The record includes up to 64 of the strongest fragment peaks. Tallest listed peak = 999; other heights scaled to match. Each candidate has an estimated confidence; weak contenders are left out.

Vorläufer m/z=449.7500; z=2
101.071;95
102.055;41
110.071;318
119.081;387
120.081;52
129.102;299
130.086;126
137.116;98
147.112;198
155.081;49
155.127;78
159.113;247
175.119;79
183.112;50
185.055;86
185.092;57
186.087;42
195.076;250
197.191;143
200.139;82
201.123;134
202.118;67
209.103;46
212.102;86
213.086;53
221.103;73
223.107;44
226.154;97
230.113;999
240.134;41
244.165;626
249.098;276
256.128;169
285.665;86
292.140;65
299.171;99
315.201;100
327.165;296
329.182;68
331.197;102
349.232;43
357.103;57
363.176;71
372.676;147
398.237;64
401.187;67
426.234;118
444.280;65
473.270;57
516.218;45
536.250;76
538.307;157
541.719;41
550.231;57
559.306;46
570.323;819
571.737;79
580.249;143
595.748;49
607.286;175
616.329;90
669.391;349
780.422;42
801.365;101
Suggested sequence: TQVPSAAPK - 99%
Monoisotopic mass: 897.4920 Da | Intensity explained: 53% | Backbone bonds with an ion: 6 of 8 | Protein: Protein NYNRIN (NYNRIN, Q9P2P1) | Residues: 561-569 | Species: Homo sapiens | Observed mass: 897.485 Da
Marked peaks: 147.112 = y1 | 244.165 = y2 | 315.201 = y3 | 473.270 = y5 | 570.323 = y6 | 285.665 = y6++ | 669.391 = y7 | 230.113 = b2 | 329.182 = b3 | 426.234 = b4 | 129.102 = y1-H2O | 130.086 = y1-NH3 | 226.154 = y2-H2O | 780.422 = y8-NH3 | 212.102 = b2-H2O | 213.086 = b2-NH3 | 202.118 = a2 | 398.237 = a4 | 185.092 = internal-PS | 240.134 = internal-AAP | 256.128 = internal-PSA | 327.165 = internal-PSAA | 101.071 = Q immonium

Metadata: Species of origin: Homo sapiens. Protease for the digest: trypsin. How were the ions fragmented? By HCD.